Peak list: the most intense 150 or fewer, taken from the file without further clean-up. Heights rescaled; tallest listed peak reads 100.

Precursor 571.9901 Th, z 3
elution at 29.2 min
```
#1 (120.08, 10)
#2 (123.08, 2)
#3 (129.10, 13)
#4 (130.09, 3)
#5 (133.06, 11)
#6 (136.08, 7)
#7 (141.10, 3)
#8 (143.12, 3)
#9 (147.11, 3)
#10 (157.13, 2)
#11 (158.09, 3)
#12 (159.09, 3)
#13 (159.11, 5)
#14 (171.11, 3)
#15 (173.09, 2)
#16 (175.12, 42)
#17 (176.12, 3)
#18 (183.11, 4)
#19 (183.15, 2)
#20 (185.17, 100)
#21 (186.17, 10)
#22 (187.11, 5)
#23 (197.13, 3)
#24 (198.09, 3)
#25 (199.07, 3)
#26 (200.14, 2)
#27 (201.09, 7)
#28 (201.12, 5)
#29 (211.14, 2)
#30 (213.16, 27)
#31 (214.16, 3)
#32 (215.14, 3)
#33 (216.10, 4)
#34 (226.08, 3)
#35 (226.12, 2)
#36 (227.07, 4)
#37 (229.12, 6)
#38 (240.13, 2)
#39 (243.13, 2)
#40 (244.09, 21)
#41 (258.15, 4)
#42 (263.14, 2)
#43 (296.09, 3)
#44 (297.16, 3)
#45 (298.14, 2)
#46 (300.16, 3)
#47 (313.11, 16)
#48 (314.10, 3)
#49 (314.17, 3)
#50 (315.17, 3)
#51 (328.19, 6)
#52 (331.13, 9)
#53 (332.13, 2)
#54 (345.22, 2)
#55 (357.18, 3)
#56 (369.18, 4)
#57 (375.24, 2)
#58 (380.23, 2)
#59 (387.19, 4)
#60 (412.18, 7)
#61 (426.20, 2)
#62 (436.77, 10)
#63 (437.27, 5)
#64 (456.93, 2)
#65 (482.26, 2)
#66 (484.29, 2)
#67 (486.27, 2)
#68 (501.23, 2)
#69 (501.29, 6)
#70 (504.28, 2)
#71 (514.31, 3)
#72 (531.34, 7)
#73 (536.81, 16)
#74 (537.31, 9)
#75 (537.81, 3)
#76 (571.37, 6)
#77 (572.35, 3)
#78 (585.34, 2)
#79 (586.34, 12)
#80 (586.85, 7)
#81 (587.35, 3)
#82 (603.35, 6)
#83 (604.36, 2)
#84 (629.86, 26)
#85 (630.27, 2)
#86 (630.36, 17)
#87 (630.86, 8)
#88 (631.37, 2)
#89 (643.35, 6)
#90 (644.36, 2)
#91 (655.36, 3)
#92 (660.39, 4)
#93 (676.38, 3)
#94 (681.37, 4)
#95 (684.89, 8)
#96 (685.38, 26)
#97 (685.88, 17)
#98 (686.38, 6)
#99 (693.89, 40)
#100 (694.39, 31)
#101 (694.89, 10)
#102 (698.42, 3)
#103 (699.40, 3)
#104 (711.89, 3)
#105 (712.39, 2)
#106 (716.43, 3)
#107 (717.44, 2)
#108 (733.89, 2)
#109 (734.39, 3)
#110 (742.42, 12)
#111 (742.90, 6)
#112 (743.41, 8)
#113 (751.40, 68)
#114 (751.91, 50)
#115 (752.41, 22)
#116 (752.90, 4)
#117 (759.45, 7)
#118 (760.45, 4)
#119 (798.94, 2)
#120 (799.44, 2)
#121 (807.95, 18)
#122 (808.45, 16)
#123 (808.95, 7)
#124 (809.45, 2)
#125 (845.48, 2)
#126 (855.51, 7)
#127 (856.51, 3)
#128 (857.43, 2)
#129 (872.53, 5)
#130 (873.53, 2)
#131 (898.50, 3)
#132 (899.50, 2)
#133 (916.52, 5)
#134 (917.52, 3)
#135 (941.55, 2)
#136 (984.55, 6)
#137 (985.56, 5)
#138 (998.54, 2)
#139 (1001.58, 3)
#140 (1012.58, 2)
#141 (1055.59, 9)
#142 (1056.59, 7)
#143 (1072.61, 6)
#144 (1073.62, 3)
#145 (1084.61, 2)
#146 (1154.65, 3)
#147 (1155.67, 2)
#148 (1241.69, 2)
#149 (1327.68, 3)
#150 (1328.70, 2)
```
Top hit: VLDQSVAEIVETVRR 0.99
Precursor mass error: +3.7 ppm
Backbone bonds with an ion: 12 of 14
From protein: Small ribosomal subunit protein uS10 (rpsJ, A0A0K2G9K4)
Protein's organism: Nitrospira moscoviensis
Observed mass: 1712.948 Da
Assigned peaks: 143.12 (int(VA-28)), 158.09 (y1-17), 159.11 (int(SV-28)), 171.11 (int(VA)), 173.09 (int(AE-28)), 175.12 (y1), 176.12 (y1 isotope), 183.11 (int(TV-18)), 185.17 (a2), 186.17 (a2 isotope), 187.11 (int(SV)), 198.09 (int(QS-18)), 201.09 (int(AE)), 201.12 (int(TV)), 213.16 (b2), 214.16 (b2 isotope), 215.14 (int(EI-28)), 216.10 (int(QS)), 229.12 (int(LD)), 240.13 (int(SVA-18)), 243.13 (int(EI)), 244.09 (int(DQ)), 258.15 (int(SVA)), 297.16 (int(QSV-18)), 300.16 (int(VAE)), 313.11 (int(DQS-18)), 314.17 (int(AEI)), 315.17 (int(QSV)), 328.19 (b3), 331.13 (int(DQS)), 332.13 (int(DQS) isotope), 357.18 (int(LDQ)), 380.23 (y6^2), 387.19 (int(SVAE)), 436.77 (y7^2), 437.27 (y7^2 isotope), 486.27 (int(ETVR)), 501.29 (y8^2), 514.31 (y4-17), 531.34 (y4), 536.81 (y9^2), 537.31 (y9^2 isotope), 537.81 (y9^2 2nd isotope), 586.34 (y10^2), 586.85 (y10^2 isotope), 587.35 (y10^2 2nd isotope), 629.86 (y11^2), 630.36 (y11^2 isotope), 630.86 (y11^2 2nd isotope), 631.37 (y11^2 3rd isotope), 643.35 (y5-17), 644.36 (y5-17 isotope), 660.39 (y5), 684.89 (y12-18^2), 685.38 (y12-17^2), 685.88 (y12-17^2 isotope), 686.38 (y12-17^2 2nd isotope), 693.89 (y12^2), 694.39 (y12^2 isotope), 694.89 (y12^2 2nd isotope), 742.42 (y6-17), 751.40 (y13^2), 751.91 (y13^2 isotope), 752.41 (y13^2 2nd isotope), 752.90 (y13^2 3rd isotope), 759.45 (y6), 760.45 (y6 isotope), 798.94 (y14-18^2), 799.44 (y14-18^2 isotope), 807.95 (y14^2), 808.45 (y14^2 isotope), 808.95 (y14^2 2nd isotope), 809.45 (y14^2 3rd isotope), 855.51 (y7-17), 856.51 (y7-17 isotope), 872.53 (y7), 873.53 (y7 isotope), 984.55 (y8-17), 985.56 (y8-17 isotope), 1001.58 (y8), 1055.59 (y9-17), 1056.59 (y9-17 isotope), 1072.61 (y9), 1073.62 (y9 isotope), 1154.65 (y10-17), 1241.69 (y11-17)

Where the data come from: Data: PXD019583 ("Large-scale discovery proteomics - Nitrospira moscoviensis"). Species of origin: Nitrospira moscoviensis. Conditions of this sample: strain: M-1; genome: NZ_CP011801.1; material: cells; medium: NOB mineral salts medium with nitrite; setting: membrane bioreactor, steady state; extract: membrane protein fraction (DDM solubilised). Digestion enzyme: trypsin. Which instrument? Q Exactive.